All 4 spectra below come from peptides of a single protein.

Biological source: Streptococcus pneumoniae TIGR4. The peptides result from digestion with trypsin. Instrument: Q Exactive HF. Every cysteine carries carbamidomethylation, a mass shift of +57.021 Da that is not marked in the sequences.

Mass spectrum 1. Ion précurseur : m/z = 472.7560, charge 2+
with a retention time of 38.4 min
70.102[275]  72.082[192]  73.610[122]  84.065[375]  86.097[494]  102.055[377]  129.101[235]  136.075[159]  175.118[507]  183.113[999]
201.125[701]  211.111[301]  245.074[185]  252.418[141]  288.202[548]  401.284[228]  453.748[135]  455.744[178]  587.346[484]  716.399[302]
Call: EVEDAIIR (99%)
Interpreted peaks: 72.08 [imm. V] | 86.10 [imm. L/I] | 102.06 [a1] | 175.12 [y1] | 201.13 [a2] | 211.11 [b2-H2O] | 245.07 [internal ED] | 288.20 [y2] | 401.28 [y3] | 587.35 [y5] | 716.40 [y6]

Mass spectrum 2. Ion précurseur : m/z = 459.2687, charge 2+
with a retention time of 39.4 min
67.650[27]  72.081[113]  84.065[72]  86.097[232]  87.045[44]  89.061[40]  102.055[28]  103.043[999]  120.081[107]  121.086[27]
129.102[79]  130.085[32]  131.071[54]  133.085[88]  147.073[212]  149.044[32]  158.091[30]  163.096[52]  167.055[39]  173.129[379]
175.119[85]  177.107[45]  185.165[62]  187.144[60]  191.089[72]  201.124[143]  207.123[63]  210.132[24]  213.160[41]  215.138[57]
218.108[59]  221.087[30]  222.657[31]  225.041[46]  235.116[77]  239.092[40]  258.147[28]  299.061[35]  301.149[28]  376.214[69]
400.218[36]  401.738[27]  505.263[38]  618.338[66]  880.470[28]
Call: SLVIETQK (98%)
Interpreted peaks: 72.08 [imm. V] | 86.10 [imm. L/I] | 102.06 [imm. E] | 129.10 [y1-H2O] | 130.09 [y1-NH3] | 173.13 [a2] | 201.12 [b2] | 258.15 [y2-NH3] | 376.21 [y3] | 505.26 [y4] | 618.34 [y5]

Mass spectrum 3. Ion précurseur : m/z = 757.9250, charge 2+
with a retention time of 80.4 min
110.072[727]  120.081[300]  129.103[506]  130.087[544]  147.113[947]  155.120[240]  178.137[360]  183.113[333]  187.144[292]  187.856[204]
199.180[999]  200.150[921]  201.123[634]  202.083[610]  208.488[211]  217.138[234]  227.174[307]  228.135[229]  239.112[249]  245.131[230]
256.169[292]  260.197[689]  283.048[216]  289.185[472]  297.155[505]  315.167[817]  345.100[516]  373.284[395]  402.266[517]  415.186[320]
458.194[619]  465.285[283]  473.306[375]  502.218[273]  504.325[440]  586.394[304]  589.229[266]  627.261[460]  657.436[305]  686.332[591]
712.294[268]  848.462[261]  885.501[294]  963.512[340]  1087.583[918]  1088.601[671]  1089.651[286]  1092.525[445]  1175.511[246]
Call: ISNLSDDLALALAAK (99%)
Interpreted peaks: 129.10 [y1-H2O] | 130.09 [y1-NH3] | 147.11 [y1] | 183.11 [b2-H2O] | 201.12 [b2] | 289.19 [y3] | 297.16 [b3-H2O] | 315.17 [b3] | 402.27 [y4] | 473.31 [y5] | 586.39 [y6] | 657.44 [y7] | 1087.58 [y11]

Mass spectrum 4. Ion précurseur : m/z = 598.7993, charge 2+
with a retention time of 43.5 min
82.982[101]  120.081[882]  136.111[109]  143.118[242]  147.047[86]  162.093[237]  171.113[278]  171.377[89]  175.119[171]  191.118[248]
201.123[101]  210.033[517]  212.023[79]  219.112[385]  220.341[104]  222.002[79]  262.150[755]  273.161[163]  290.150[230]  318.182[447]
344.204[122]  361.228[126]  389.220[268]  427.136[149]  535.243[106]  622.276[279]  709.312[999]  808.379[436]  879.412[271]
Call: VAFAVSSGTDSR (99%)
Interpreted peaks: 120.08 [imm. F] | 143.12 [a2] | 171.11 [b2] | 175.12 [y1] | 191.12 [internal AF-CO] | 219.11 [internal AF] | 262.15 [y2] | 290.15 [internal AFA] | 318.18 [b3] | 389.22 [b4] | 535.24 [y5] | 622.28 [y6] | 709.31 [y7] | 808.38 [y8] | 879.41 [y9]

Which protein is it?
DNA translocase FtsK (ftsK, P64166).

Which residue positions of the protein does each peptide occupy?
ISNLSDDLALALAAK (366-380), EVEDAIIR (575-582), VAFAVSSGTDSR (618-629), SLVIETQK (716-723).

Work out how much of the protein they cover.
6% of the protein: 43 of 767 residues.